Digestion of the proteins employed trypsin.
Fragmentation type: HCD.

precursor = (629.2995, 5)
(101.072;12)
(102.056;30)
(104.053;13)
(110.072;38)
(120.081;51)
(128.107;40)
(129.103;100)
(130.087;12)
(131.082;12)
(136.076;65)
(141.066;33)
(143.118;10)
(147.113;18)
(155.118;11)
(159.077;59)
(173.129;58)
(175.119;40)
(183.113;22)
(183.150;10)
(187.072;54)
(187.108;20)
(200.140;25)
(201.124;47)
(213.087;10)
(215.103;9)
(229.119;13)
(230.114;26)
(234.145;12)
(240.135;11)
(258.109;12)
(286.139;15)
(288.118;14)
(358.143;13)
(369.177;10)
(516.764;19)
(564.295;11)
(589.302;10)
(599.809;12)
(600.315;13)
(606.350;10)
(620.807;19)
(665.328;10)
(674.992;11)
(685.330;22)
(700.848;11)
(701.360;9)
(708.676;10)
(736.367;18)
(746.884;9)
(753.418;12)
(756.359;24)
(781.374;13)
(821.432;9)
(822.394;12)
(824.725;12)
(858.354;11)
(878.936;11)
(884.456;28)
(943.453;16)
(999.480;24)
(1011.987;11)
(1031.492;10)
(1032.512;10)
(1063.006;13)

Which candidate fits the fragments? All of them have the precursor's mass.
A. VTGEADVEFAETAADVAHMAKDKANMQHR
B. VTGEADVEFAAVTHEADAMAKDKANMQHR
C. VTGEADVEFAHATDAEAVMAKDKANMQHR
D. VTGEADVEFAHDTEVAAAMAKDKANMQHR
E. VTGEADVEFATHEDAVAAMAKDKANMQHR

E, i.e. VTGEADVEFATHEDAVAAMAKDKANMQHR.

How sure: firm
Peak labels:
175.119: y1
286.139: y4²⁺
685.330: y5
756.359: y6
884.456: y7
999.480: y8
564.295: y9²⁺
599.809: y10²⁺
665.328: y11²⁺
700.848: y12²⁺
736.367: y13²⁺
821.432: y15²⁺
878.936: y16²⁺
943.453: y17²⁺
1011.987: y18²⁺
674.992: y18³⁺
708.676: y19³⁺
781.374: y21³⁺
201.124: b2
183.113: b2-H2O
240.135: b3-H2O
369.177: b4-H2O
173.129: a2
131.082: TG-CO internal
141.066: TG-H2O internal
159.077: TG internal
187.072: GE internal
187.108: DV-CO internal
200.140: AK internal
215.103: DV internal
229.119: VE internal
258.109: GEA internal
288.118: TGE internal
101.072: imm. Q
102.056: imm. E
104.053: imm. M
110.072: imm. H
120.081: imm. F
600.315: y10²⁺ 13C